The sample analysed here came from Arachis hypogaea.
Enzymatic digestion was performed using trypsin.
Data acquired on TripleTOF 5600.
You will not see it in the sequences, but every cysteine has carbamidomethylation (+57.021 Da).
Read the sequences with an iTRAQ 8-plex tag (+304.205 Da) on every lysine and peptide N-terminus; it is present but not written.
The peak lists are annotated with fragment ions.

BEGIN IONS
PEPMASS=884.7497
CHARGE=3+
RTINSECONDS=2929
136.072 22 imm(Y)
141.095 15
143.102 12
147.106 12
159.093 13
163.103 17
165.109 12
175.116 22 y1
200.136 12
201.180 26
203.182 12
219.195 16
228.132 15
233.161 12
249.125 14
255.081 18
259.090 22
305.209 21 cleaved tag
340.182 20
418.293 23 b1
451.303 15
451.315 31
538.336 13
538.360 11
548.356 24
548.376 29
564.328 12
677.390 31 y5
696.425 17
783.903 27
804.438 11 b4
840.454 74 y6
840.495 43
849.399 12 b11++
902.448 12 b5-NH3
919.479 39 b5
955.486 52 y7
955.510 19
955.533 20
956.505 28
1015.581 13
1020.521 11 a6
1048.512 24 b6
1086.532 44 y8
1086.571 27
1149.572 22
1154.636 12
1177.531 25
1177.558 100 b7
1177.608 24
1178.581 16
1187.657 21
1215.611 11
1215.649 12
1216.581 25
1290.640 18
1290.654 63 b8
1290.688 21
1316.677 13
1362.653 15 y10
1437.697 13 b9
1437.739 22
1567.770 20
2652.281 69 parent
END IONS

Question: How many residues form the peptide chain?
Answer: A total of 18 residues.

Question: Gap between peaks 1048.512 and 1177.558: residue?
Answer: Subtraction gives 129.046, which matches the residue mass of glutamate (E) (129.043).

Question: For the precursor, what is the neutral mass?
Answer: It is 2651.227 Da, since (m/z − 1.00728) × 3 gives that value.

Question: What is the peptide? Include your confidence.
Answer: LRDDDEELFEMN(+0.98)YIEFIR
ID confidence: 98%
Also possible: none close

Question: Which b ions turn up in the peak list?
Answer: b1, b4, b5, b6, b7, b8, b9 and b11.

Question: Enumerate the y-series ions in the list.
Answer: y1, y5, y6, y7, y8 and y10.

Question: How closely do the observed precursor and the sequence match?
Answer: That is an error of -17.3 ppm, since the calculated m/z is 884.7650.